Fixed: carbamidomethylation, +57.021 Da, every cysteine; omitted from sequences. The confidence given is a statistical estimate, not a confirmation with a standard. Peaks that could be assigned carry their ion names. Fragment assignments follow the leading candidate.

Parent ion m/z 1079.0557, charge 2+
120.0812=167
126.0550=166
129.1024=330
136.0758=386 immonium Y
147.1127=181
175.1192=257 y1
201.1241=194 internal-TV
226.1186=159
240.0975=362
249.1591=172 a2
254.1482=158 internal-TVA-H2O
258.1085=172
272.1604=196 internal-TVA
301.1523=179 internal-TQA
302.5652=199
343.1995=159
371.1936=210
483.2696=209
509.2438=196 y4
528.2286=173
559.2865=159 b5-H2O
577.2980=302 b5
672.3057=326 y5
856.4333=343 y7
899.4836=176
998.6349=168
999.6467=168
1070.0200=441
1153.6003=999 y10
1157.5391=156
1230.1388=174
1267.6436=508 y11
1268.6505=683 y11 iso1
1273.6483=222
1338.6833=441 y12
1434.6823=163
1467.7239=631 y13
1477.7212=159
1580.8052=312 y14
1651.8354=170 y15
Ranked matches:
1) LYTQAIEANPTVAIYYGNR (prob. 99%)
PTMs: none
Molecular formula: C98H149N25O30
Calculated mass: 2156.0902 Da
Precursor error: +3.1 ppm
Cleavages seen: 10 of 18
From protein: Serine/threonine-protein phosphatase 5 (GEV33_013212, A0A8J6H7C4)
Protein positions: 508-526
Organism: Tenebrio molitor
Residues the ladder does not order: L1-Q4, P10-V12, A13-I14, Y16-N18

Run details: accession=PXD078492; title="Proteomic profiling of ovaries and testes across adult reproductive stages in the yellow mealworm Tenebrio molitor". Derived from Tenebrio molitor. The sample: material: ovary; time: 1 days post-eclosion. Protease: trypsin. Note that the data were acquired on Q Exactive HF with HCD fragmentation.